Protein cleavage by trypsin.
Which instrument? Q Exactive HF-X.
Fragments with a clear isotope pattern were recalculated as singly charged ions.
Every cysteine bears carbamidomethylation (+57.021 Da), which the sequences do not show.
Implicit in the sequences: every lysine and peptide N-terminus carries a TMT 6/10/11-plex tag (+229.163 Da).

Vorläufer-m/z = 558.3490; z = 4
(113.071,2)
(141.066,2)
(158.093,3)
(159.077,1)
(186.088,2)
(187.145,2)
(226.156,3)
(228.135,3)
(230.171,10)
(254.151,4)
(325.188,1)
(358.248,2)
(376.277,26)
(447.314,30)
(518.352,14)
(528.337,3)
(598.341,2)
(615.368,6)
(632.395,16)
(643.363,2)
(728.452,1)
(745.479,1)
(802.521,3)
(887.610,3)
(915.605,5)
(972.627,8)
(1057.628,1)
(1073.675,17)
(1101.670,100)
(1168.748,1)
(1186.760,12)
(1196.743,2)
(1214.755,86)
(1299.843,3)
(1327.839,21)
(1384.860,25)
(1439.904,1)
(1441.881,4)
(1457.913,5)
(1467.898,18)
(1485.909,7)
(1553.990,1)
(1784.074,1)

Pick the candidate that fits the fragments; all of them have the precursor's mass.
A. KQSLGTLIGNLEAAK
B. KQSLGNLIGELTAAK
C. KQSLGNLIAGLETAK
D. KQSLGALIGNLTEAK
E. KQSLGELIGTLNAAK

(E)

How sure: 0.99
Fragment assignments:
ion	m/z
int GT-H2O	141.066
int NA-CO	158.093
int GT	159.077
int NA	186.088
int LN	228.135
whole tag	230.171
b2 2+	358.248
y1	376.277
y2	447.314
y3	518.352
y4-NH3	615.368
y4	632.395
y5-NH3	728.452
y5	745.479
b3	802.521
a4	887.610
b4	915.605
b5	972.627
a6	1073.675
b6	1101.670
a7	1186.760
b7-H2O	1196.743
b7	1214.755
a8	1299.843
b8	1327.839
b9	1384.860
a10	1457.913
b10-H2O	1467.898
b10	1485.909
b13	1784.074